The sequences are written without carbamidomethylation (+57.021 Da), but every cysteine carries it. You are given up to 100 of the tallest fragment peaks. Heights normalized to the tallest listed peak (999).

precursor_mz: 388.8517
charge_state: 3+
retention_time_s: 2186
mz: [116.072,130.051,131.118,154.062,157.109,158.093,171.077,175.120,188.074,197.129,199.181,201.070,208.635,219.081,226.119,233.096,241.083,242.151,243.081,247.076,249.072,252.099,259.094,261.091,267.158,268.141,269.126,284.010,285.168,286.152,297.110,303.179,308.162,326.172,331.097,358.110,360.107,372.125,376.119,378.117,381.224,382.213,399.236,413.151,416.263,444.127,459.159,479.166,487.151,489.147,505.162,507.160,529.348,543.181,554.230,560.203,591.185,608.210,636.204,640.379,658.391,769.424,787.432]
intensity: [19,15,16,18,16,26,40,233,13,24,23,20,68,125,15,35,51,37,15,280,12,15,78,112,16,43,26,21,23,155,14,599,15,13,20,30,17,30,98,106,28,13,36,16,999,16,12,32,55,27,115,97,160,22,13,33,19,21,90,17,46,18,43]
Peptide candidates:
  MDMEEIIQR (high, 99%)
Cleavages seen: 7 of 8
Protein: Polyadenylate-binding protein-interacting protein 1 (PAIP1, Q9H074)
Ions assigned:
| m/z | ion |
|---|---|
| 175.12 | y1 |
| 303.18 | y2 |
| 416.26 | y3 |
| 208.64 | y3++ |
| 529.35 | y4 |
| 658.39 | y5 |
| 787.43 | y6 |
| 247.08 | b2 |
| 378.12 | b3 |
| 507.16 | b4 |
| 636.20 | b5 |
| 157.11 | y1-H2O |
| 158.09 | y1-NH3 |
| 285.17 | y2-H2O |
| 286.15 | y2-NH3 |
| 399.24 | y3-NH3 |
| 640.38 | y5-H2O |
| 769.42 | y6-H2O |
| 360.11 | b3-H2O |
| 489.15 | b4-H2O |
| 219.08 | a2 |
| 479.17 | a4 |
| 608.21 | a5 |
| 233.10 | internal-ME-CO |
| 241.08 | internal-EE-H2O |
| 242.15 | internal-IQ |
| 243.08 | internal-ME-H2O |
| 259.09 | internal-EE |
| 261.09 | internal-ME |
| 358.11 | internal-DME-H2O |
| 376.12 | internal-DME |
| 505.16 | internal-DMEE |

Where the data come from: Biological source: Homo sapiens. Protein cleavage by trypsin. The experiment used HCD for fragmentation.